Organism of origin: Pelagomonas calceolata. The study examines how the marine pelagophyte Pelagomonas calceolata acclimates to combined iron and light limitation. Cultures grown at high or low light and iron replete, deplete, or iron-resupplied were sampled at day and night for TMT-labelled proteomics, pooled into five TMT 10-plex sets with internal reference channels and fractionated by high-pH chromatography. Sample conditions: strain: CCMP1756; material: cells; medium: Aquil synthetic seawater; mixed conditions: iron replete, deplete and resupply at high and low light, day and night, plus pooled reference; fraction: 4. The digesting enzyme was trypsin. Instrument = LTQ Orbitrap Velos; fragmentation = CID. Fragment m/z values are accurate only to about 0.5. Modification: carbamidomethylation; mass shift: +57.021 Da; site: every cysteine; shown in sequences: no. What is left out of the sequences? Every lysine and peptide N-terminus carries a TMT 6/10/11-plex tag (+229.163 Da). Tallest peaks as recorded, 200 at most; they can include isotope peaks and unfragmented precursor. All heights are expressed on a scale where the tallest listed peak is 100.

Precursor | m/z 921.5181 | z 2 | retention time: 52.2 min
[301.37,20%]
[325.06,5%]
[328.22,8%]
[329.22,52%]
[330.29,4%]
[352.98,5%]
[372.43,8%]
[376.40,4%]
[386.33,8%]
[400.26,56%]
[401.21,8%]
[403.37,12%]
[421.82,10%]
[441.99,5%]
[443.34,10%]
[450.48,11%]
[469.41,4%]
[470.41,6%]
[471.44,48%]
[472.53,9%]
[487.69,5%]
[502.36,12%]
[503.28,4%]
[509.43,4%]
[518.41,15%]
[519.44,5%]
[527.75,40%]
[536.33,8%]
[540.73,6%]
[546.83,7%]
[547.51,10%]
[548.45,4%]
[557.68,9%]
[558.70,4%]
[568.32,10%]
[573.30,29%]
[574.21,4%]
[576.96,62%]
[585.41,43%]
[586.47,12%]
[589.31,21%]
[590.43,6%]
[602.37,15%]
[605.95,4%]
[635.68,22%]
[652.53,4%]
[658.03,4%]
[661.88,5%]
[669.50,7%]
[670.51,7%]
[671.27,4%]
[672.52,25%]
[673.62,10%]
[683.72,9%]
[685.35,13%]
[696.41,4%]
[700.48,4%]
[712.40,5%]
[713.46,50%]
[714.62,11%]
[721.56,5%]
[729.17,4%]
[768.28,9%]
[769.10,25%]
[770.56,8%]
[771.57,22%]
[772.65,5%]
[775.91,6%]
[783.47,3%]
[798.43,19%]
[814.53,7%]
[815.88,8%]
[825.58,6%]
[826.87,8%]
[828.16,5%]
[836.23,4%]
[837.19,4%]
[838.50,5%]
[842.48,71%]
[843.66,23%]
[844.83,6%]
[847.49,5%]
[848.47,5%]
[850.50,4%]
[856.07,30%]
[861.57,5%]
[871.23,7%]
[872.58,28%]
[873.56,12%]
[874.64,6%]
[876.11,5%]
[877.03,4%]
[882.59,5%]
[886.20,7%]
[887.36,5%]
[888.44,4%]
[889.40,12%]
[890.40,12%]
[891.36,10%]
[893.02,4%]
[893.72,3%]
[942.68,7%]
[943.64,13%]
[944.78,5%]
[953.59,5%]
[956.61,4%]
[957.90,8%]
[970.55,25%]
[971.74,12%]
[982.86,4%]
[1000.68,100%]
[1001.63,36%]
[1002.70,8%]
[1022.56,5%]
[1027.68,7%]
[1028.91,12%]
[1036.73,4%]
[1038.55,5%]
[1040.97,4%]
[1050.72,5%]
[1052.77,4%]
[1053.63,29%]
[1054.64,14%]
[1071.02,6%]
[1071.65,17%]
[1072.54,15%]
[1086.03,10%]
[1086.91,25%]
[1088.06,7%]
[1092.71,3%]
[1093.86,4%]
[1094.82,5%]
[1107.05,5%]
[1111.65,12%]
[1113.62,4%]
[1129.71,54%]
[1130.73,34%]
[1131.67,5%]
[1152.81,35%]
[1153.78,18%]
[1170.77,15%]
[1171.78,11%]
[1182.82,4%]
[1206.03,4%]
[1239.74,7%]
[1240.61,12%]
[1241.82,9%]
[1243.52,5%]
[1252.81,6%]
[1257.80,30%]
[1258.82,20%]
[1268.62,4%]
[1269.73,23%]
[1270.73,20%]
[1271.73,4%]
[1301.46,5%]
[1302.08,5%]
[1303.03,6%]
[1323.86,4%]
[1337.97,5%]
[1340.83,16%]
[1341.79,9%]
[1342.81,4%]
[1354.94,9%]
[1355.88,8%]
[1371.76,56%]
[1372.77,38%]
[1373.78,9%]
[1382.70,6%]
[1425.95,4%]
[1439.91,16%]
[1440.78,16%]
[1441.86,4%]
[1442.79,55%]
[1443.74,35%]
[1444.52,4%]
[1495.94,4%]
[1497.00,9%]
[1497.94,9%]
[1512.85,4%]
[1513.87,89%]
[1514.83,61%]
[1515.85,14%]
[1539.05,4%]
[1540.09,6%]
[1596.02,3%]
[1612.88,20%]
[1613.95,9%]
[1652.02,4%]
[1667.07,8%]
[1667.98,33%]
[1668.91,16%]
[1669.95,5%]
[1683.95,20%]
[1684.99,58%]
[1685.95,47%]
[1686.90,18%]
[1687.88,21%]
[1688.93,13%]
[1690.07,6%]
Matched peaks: 301.37 = a1; 329.22 = b1; 400.26 = b2; 401.21 = b2 M+1; 403.37 = y3; 443.34 = a3; 471.44 = b3; 472.53 = b3 M+1; 502.36 = y4; 503.28 = y4 M+1; 568.32 = b4-NH3; 573.30 = y5; 574.21 = y5 M+1; 585.41 = b4; 586.47 = b4 M+1; 672.52 = y6; 673.62 = y6 M+1; 696.41 = b5-NH3; 713.46 = b5; 714.62 = b5 M+1; 771.57 = y7; 772.65 = y7 M+1; 814.53 = a6; 842.48 = b6; 843.66 = b6 M+1; 872.58 = y8; 873.56 = y8 M+1; 882.59 = b7-NH3; 943.64 = y9; 944.78 = y9 M+1; 953.59 = b8-NH3; 970.55 = b8; 971.74 = b8 M+1; 1000.68 = y10; 1001.63 = y10 M+1; 1053.63 = b9-H2O; 1054.64 = b9-H2O M+1; 1071.65 = b9; 1111.65 = y11-H2O; 1129.71 = y11; 1130.73 = y11 M+1; 1170.77 = b10; 1171.78 = b10 M+1; 1239.74 = y12-H2O; 1252.81 = b11-NH3; 1257.80 = y12; 1258.82 = y12 M+1; 1269.73 = b11; 1270.73 = b11 M+1; 1340.83 = b12; 1341.79 = b12 M+1; 1371.76 = y13; 1372.77 = y13 M+1; 1439.91 = b13; 1440.78 = b13 M+1; 1442.79 = y14; 1443.74 = y14 M+1; 1513.87 = y15; 1514.83 = y15 M+1; 1539.05 = b14; 1667.98 = b15; 1668.91 = b15 M+1
Sequences that fit:
1. VAANQEGATVVAVVER (confidence 99%)
Monoisotopic mass: 1841.0210 Da | Explained intensity: 55% | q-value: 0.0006 | Source protein: phosphoenolpyruvate carboxylase (PCAL00307_LOCUS21760, A0A7S4A8A7) | Location: 52-67 | Organism: Pelagomonas calceolata | Measured neutral mass: 1841.022 Da | Order taken from the database: none